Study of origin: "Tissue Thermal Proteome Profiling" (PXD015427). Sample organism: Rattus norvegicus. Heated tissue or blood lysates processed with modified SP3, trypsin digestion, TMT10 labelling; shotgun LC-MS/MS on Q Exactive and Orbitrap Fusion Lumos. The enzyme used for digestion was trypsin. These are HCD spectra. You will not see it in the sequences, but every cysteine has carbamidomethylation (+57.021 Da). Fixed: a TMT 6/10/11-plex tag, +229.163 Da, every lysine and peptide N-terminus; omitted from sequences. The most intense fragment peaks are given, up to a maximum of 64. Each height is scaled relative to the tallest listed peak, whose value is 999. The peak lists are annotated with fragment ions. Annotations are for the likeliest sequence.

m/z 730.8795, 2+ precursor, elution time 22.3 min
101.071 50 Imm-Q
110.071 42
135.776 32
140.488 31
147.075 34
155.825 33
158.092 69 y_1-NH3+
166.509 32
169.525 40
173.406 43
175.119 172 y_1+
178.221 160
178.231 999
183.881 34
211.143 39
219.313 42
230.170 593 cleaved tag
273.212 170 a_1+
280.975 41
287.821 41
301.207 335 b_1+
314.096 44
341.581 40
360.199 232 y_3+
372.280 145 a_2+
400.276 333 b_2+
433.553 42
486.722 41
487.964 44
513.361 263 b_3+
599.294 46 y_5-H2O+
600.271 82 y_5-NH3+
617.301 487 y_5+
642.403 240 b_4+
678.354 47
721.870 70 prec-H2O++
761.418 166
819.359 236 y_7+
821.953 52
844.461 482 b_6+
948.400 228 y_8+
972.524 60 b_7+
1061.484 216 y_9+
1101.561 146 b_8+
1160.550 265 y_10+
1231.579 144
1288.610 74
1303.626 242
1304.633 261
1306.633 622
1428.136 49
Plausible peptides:
1) AVIESDQEQGR | high
Monoisotopic mass: 1459.7470 Da
Mass error: -1.7 ppm
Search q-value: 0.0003
Protein match: Secernin-1 (Scrn1, Q6AY84)
Location: 356-366
Measured neutral mass: 1459.744 Da
Residues whose order the peaks leave open: S5-D6, Q9-G10